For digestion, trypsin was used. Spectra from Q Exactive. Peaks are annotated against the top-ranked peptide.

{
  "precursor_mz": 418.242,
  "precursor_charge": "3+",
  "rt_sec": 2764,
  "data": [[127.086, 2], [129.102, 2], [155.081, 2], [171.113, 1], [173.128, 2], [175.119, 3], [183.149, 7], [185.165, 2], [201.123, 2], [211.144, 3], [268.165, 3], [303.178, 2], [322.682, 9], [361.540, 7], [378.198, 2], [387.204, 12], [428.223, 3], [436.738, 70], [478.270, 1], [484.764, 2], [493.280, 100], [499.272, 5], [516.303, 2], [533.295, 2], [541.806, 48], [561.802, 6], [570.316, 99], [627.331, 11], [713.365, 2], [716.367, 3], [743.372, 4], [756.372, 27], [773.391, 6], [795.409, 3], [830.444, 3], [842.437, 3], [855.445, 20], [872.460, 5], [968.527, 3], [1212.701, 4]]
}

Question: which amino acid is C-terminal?
The residue is arginine (R).

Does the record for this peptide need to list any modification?
No, there is none to report.

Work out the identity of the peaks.
y1 +R at 175.12; y2 +Q at 303.18; y4 +GR at 516.30; y5^2 +Q at 322.68; y6^2 +E at 387.20; y7^2 +V at 436.74; y8^2 +L at 493.28; y9^2 +P at 541.81; y9^3 at 361.54; y10^2 +G at 570.32; b2 +LG at 171.11; b3 +P at 268.17; y4-NH3 at 499.27; y5-NH3 at 627.33; y6-NH3 at 756.37; y6-H2O^2 at 378.20; y7-NH3 at 855.45; y7-NH3^2 at 428.22; y8-NH3 at 968.53; y8-NH3^2 at 484.76; y9-NH3^2 at 533.30; y10-NH3^2 at 561.80; int(GP-CO) at 127.09; int(GP) at 155.08; int(PL-CO) at 183.15; int(PL) at 211.14

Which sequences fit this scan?
1. LGPLVEQGRQR: 0.99